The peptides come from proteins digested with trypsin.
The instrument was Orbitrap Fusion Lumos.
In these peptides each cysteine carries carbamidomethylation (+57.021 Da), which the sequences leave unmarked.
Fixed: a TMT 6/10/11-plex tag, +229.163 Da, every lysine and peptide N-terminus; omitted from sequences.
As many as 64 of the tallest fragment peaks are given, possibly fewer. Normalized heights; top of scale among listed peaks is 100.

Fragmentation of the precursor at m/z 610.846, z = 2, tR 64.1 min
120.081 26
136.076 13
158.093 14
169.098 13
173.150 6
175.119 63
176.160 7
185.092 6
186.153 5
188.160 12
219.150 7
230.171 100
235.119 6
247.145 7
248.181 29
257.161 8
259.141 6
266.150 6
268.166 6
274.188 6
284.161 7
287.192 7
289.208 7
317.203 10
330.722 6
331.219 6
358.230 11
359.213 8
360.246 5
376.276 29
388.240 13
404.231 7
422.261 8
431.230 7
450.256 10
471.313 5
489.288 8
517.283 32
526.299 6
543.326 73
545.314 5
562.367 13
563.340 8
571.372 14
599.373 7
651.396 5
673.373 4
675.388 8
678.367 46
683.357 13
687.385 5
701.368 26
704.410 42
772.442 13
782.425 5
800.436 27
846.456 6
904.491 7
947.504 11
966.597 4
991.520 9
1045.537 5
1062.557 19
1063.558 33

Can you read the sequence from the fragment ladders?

Precursor: m/z 610.846; charge: 2+; neutral mass: 1219.677 Da.

The y ions, taken from the C-terminus, build up from water plus a proton (19.018):
y1 175.119: +156.101 = R
y2 274.188: +99.069 = V
y ion 704.410: +430.222 = an open gap
y ion 904.491: +200.081 = a gap that fits A + E (order open)
MH+ exceeds the last y ion by 316.19, corresponding to S with the terminal +229.16

The b-ion series, read from the N-terminus, with a start of 1.007 (one proton):
b1 317.203: +316.196 = S with the terminal +229.16
b2 388.240: +71.037 = A
b3 517.283: +129.043 = E
b5 701.368: +184.085 = a gap that fits P + S (order open)
b6 800.436: +99.068 = V
b7 947.504: +147.068 = F
Last b ion to whole peptide (MH+, less water): 255.17 = a gap that fits R + V (order open)

What the steps support is SAE[184.085]VFVR; they leave the rest open.

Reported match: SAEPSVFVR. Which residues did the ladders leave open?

PS accounts for the 184.085 gap (calc. 184.085).
The whole peptide comes to 1219.676 Da, against 1219.677 measured.

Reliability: high
Assigned peaks:
mz,ion
120.08,imm. F
158.09,y1-NH3
175.12,y1
230.17,whole tag
257.16,y2-NH3
266.15,int. PSV-H2O
274.19,y2
284.16,int. PSV
289.21,a1
317.20,b1
360.25,a2
388.24,b2
404.23,y3-NH3
431.23,int. PSVF
489.29,a3
517.28,b3
673.37,a5
683.36,b5-H2O
687.39,y6-NH3
701.37,b5
704.41,y6
772.44,a6
782.43,b6-H2O
800.44,b6
904.49,y8
947.50,b7
Probable second peptide in the scan: GYLDPAVTR (2+), giving b2 450.26, y5 543.33, b3 563.34, b4 678.37, b6 846.46